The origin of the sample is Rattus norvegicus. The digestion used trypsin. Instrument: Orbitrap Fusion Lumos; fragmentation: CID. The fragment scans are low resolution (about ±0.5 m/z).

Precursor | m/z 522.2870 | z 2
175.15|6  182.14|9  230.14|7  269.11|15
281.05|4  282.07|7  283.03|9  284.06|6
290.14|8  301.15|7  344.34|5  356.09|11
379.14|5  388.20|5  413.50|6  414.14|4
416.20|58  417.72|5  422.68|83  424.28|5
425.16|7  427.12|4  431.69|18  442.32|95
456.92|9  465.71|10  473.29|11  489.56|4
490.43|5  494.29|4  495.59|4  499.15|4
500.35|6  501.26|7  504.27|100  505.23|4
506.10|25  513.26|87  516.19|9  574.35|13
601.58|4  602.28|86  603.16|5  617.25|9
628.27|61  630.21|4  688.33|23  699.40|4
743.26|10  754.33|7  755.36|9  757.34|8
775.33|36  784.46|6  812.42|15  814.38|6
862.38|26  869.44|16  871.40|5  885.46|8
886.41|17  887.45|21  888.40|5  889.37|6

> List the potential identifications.
(tmt)-ADGEPLGR - 99%

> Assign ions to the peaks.
442.32 y4, 513.26 precursor-18^2, 602.28 b4, 628.27 y6, 416.20 b2, 869.44 b7, 812.42 b6, 473.29 b3, 743.26 y7, 425.16 y4-17, 301.15 b1, 175.15 y1, 784.46 a6, 603.16 b4 iso1, 388.20 a2, 424.28 y4-18, 699.40 b5

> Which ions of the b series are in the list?
b1, b2, b3, b4, b5, b6 and b7.